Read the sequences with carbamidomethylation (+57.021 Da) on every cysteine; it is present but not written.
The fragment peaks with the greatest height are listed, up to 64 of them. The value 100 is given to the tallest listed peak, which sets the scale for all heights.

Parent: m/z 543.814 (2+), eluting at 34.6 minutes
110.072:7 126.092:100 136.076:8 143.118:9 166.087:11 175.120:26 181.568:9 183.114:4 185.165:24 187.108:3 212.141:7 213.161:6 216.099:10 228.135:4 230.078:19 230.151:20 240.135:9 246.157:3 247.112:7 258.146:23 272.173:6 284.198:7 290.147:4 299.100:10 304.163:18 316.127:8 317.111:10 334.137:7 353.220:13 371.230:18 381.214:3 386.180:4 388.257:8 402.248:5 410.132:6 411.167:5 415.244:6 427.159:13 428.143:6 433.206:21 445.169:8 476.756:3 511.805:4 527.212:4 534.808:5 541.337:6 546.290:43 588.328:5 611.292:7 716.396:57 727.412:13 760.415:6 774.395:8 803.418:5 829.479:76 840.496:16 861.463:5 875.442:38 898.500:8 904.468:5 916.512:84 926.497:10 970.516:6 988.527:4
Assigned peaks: 175.120 y1 +R | 304.163 y2 +E | 433.206 y3 +E | 546.290 y4 +L | 716.396 y5 +K(ac) | 829.479 y6 +L | 415.244 y6^2 | 916.512 y7 +S | 258.146 b2 +K(ac)S | 371.230 b3 +L | 541.337 b4 +K(ac) | 898.500 y7-H2O | 240.135 b2-H2O | 353.220 b3-H2O | 143.118 a1 | 230.151 a2 | 534.808 parent-H2O^2 | 284.198 int(LK(ac)) | 126.092 immonium K(ac)-NH3
Assignment: K(ac)SLK(ac)LEER, fairly confident, 90%
Modified residues: acetylation on K1 and acetylation on K4
Elemental formula: C47H83N13O16
Monoisotopic mass: 1085.6081 Da
Intensity explained: 60%
Cleavages seen: 7 of 7
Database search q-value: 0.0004
Protein: Histone acetyltransferase type B catalytic subunit (HAT1, Q12341)
Residues: 298-305
Species: Saccharomyces cerevisiae
Residues whose order the peaks leave open: none

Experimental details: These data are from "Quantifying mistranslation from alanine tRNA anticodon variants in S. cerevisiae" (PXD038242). This sample is of Saccharomyces cerevisiae origin. The study measures how much alanine is wrongly incorporated into yeast proteins when cells express one of 57 alanine tRNAs with altered anticodons. Each strain carries a single-copy plasmid with one tRNA variant under doxycycline induction, and the proteome is analysed by LC-MS/MS to detect substitutions of the codon-specified amino acid by alanine. Experimental condition: material: cells; medium: medium lacking leucine and uracil. The enzyme used for digestion was trypsin. These are HCD spectra acquired on Orbitrap Eclipse.